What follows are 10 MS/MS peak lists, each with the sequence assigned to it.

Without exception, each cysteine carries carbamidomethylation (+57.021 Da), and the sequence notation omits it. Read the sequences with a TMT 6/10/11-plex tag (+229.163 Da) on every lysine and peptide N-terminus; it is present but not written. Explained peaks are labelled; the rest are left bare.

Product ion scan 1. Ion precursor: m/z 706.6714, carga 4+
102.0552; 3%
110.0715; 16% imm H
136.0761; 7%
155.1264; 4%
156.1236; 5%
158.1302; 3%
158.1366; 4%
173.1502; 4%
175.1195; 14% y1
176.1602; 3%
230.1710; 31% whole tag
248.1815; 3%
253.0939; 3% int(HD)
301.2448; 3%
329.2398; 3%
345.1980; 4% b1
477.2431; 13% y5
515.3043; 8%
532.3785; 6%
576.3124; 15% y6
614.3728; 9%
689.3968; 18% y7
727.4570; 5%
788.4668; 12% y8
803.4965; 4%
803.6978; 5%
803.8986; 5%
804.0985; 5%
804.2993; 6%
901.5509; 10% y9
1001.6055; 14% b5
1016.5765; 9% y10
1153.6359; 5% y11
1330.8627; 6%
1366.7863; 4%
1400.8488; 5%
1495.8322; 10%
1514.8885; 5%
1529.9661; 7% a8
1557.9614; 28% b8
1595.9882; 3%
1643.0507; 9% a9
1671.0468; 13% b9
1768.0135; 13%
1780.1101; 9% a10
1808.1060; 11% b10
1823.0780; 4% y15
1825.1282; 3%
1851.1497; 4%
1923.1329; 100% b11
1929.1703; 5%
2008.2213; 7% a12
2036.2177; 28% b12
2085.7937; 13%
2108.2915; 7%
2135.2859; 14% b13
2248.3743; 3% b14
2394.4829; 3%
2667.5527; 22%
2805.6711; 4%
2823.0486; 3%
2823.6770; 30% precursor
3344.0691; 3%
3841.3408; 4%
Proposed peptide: DAKLDKAQIHDLVLVGGSTR, probability 99%
Matched intensity: 66% | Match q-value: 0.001 | Order not fixed by the main ion series: A2-D5, K6-Q8, G16-T19

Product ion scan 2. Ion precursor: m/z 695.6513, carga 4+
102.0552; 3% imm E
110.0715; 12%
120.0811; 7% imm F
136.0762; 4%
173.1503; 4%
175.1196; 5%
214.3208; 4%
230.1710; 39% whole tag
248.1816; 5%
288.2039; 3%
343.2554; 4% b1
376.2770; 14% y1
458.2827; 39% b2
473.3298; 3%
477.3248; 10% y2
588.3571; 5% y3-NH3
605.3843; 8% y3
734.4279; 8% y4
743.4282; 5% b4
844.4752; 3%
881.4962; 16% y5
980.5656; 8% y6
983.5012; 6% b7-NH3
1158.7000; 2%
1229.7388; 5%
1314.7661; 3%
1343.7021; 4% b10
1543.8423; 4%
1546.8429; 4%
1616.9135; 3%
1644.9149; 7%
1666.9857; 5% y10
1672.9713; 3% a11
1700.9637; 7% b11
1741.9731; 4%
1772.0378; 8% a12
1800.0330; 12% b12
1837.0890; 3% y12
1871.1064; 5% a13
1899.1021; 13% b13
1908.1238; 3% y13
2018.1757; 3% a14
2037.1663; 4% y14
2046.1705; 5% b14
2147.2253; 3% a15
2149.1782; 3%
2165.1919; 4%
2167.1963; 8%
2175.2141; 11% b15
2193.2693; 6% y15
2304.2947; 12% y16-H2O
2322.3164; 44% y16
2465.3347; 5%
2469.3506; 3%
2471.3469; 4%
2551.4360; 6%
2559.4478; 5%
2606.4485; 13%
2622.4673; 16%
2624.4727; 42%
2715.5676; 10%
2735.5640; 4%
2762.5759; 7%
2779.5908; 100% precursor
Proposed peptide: LDEREAGITEKVVFEQTK, probability 99%
Matched intensity: 67% | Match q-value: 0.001 | Order not fixed by the main ion series: G7-I8, T9-E10

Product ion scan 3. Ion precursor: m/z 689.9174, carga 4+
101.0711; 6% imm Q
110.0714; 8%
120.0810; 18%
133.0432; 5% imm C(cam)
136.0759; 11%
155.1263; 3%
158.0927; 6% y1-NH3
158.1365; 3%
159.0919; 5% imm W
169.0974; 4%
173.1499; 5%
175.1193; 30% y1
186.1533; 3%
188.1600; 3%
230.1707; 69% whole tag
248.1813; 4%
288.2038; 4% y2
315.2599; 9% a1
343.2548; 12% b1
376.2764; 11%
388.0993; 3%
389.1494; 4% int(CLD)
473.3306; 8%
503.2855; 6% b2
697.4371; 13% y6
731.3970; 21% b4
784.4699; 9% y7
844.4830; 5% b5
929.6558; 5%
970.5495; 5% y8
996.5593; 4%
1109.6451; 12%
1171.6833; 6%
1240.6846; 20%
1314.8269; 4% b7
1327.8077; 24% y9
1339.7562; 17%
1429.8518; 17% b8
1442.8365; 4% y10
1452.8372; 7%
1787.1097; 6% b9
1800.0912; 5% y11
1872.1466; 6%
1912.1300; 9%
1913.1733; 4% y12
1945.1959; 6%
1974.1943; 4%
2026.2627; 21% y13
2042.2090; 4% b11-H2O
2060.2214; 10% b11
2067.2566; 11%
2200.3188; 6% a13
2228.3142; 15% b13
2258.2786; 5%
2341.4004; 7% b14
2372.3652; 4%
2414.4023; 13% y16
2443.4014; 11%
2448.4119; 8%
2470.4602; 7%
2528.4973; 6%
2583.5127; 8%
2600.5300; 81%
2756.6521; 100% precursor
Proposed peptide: ICLDILKDKWSPALQIR, probability 99%
Matched intensity: 58% | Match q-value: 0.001 | Order not fixed by the main ion series: L3-D4, P12-A13

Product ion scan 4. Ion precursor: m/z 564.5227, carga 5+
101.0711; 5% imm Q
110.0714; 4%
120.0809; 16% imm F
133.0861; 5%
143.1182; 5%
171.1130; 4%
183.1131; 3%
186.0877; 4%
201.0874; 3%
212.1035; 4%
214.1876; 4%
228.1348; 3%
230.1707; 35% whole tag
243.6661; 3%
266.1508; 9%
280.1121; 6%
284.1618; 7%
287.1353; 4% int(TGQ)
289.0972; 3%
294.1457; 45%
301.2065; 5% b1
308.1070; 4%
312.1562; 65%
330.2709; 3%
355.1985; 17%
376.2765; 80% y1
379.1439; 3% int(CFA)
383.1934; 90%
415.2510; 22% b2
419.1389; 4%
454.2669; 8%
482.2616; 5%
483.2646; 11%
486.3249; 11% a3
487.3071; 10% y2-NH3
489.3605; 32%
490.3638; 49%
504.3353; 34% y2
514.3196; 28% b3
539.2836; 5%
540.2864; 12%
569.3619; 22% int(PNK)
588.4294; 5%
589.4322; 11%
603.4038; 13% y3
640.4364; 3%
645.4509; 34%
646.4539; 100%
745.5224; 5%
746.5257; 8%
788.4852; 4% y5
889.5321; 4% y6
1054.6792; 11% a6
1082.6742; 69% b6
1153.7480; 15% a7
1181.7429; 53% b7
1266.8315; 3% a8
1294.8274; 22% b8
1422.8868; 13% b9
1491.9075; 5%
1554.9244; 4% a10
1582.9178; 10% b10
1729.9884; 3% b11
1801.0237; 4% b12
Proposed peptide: ANVPNKVIQCFAETGQVQK, probability 99%
Matched intensity: 46% | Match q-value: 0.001 | Order not fixed by the main ion series: P4-K6, G15-Q16

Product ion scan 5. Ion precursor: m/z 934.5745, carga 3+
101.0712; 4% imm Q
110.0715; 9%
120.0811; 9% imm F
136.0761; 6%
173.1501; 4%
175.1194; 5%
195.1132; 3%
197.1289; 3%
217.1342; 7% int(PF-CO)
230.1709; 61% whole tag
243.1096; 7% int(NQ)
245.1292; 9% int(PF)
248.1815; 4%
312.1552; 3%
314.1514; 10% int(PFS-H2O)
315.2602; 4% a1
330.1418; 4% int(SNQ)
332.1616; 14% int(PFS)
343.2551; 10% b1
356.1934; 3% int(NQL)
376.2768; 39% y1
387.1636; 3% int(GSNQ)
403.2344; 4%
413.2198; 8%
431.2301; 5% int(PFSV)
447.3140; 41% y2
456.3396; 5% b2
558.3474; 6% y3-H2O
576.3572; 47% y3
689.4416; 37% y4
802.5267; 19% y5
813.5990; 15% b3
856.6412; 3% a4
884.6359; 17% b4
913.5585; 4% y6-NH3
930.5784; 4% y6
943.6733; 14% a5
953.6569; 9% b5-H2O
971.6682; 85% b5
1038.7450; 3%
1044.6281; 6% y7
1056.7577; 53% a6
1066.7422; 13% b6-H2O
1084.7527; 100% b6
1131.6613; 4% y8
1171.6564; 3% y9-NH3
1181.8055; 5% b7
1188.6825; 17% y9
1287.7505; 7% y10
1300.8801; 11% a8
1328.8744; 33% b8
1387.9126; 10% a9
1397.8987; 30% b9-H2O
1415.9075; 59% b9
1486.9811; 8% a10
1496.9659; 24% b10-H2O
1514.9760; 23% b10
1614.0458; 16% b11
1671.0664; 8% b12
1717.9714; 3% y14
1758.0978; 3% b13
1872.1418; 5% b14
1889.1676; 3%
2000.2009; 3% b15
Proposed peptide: LLKASIPFSVVGSNQLIEAK, probability 99%
Matched intensity: 95% | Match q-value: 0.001 | Order not fixed by the main ion series: none

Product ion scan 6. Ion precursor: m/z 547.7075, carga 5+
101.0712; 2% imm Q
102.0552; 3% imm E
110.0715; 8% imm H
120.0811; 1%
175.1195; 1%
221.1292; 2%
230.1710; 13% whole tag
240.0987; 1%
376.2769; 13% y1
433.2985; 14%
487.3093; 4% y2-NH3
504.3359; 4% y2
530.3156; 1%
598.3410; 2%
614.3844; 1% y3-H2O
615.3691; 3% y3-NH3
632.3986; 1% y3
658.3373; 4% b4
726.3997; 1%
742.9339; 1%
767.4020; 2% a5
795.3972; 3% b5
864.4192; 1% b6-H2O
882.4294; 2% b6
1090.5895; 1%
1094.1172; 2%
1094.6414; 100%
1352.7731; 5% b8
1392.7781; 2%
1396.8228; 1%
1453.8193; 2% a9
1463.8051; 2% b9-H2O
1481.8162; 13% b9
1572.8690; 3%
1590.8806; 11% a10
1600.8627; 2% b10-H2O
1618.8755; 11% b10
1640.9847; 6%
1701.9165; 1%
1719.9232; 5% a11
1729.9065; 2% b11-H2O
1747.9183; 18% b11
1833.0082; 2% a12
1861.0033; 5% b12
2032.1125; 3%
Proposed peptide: QQGDHSLKEHELLEQQK, probability 99%
Matched intensity: 50% | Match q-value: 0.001 | Order not fixed by the main ion series: Q1-D4, L7-K8, L13-E14

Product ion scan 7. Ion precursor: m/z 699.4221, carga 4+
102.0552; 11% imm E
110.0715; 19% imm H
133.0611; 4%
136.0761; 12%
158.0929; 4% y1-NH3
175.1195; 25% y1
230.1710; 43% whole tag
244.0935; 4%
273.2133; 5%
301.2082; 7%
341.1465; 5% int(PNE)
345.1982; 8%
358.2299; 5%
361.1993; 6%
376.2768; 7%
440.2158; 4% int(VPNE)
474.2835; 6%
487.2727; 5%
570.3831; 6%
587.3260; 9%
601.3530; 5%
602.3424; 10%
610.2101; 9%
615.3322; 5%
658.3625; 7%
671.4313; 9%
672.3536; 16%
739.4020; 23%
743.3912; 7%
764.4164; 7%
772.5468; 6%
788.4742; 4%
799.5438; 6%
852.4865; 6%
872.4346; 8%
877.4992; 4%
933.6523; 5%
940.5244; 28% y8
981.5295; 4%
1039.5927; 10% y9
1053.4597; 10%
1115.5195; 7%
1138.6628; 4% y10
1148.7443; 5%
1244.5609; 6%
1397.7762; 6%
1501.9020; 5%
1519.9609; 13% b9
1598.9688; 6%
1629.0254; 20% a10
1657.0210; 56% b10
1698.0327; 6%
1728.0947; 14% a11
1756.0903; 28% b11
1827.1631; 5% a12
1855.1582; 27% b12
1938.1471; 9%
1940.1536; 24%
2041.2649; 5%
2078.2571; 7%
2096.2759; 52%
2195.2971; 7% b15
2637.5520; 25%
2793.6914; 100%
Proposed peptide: KGGVASGFKHVVPNEVVVQR, probability 90%
Matched intensity: 39% | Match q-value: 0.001 | Order not fixed by the main ion series: K1-K9, P13-E15, V16-Q19

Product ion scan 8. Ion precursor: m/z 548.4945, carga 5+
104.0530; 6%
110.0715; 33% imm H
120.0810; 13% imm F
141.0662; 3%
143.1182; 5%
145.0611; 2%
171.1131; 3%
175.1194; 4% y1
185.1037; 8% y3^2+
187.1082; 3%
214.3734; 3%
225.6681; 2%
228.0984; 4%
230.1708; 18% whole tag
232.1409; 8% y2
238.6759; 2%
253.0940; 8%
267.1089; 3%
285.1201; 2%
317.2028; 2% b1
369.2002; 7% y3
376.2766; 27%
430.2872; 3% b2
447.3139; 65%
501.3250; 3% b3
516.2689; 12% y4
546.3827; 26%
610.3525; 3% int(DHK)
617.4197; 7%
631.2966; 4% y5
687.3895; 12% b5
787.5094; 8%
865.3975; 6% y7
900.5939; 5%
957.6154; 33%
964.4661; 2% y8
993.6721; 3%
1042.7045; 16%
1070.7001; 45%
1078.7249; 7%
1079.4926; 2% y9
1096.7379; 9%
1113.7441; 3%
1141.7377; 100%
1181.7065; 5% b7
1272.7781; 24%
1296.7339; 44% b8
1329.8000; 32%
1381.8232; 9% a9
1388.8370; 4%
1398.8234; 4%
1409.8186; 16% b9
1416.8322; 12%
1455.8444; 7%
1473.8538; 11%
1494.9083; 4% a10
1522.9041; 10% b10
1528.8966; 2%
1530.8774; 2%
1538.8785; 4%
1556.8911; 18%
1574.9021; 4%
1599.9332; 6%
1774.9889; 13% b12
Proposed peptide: SIAADHKDLIHDVSFDFHGR, probability 99%
Matched intensity: 31% | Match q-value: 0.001 | Order not fixed by the main ion series: A4-D5, H6-K7, S14-F15

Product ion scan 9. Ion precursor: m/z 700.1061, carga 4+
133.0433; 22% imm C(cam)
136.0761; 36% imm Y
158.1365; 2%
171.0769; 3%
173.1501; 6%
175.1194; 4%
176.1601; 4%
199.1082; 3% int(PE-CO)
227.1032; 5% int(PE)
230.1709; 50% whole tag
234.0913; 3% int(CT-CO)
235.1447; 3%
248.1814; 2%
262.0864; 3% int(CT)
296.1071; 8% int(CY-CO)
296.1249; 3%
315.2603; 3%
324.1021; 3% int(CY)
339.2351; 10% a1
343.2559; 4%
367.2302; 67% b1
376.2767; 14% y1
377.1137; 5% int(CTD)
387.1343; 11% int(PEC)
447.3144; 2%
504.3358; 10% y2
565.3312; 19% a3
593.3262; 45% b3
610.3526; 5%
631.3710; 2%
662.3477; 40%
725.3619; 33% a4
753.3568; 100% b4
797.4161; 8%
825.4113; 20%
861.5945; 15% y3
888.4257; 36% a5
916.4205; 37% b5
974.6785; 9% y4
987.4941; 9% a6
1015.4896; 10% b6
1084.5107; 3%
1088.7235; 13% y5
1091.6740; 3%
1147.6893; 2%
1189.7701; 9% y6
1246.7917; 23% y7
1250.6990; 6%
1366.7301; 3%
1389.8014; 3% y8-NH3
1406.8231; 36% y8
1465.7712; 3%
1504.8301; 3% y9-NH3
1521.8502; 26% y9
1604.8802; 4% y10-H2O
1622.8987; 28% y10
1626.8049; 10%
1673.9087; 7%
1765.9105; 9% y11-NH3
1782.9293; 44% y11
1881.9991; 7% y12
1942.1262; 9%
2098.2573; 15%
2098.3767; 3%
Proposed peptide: HPECYVCTDCGTNLKQK, probability 99%
Matched intensity: 81% | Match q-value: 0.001 | Order not fixed by the main ion series: P2-E3

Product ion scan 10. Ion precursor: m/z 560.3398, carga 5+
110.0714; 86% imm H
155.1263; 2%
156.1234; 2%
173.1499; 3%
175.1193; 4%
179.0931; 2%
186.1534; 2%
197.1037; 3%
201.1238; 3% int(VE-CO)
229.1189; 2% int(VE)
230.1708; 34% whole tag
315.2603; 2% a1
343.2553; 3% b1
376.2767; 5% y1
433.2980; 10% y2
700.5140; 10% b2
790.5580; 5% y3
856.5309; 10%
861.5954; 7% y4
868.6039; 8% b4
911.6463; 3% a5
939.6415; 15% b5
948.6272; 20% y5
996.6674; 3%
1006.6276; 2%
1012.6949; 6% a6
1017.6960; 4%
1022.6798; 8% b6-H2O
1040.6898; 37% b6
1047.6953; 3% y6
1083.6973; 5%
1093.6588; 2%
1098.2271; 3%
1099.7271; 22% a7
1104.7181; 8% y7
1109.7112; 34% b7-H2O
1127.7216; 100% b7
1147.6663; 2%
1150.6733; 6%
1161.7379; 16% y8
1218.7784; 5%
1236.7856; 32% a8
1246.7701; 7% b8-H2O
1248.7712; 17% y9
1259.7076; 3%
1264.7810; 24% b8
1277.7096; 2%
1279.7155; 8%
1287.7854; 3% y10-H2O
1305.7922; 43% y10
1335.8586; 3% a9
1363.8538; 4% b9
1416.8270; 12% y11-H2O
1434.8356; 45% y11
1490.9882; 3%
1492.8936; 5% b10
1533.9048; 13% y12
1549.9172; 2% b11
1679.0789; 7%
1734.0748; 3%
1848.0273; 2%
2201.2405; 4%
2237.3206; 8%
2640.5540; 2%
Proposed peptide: IKPAATSHVEGSGGVSAKGK, probability 99%
Matched intensity: 86% | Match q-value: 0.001 | Order not fixed by the main ion series: P3-A4

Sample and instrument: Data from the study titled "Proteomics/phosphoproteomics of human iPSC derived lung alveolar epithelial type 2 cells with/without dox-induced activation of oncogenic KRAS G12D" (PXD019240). The sample analysed here came from Homo sapiens. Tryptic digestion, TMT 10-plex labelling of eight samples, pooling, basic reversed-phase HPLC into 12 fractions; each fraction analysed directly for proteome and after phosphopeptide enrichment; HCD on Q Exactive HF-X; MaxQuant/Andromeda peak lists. The protease used was trypsin. MS instrument: Q Exactive HF-X. Fragment peaks have been charge-reduced to 1+ wherever their charge could be determined.